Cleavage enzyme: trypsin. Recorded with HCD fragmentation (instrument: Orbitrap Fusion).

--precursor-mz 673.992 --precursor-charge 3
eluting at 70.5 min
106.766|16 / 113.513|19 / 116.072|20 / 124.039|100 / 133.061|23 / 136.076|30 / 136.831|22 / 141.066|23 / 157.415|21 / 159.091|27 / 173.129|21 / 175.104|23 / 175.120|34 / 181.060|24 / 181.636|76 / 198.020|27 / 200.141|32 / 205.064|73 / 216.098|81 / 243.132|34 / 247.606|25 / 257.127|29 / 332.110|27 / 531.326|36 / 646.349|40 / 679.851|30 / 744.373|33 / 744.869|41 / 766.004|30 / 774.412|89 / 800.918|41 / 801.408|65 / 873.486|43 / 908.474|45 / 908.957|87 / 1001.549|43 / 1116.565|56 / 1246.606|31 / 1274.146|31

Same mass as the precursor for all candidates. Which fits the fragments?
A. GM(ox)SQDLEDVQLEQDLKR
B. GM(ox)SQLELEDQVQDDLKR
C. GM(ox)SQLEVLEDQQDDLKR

GM(ox)SQLELEDQVQDDLKR, choice B.

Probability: 0.99
Assignments: 141.066 is b2-CH4SO, 175.120 is y1, 200.141 is y3-NH3^2, 205.064 is b2, 531.326 is y4, 646.349 is y5, 679.851 is y11^2, 744.373 is y12^2, 744.869 is y12^2 isotope, 774.412 is y6, 800.918 is y13^2, 873.486 is y7, 908.474 is y15^2, 1001.549 is y8, 1116.565 is y9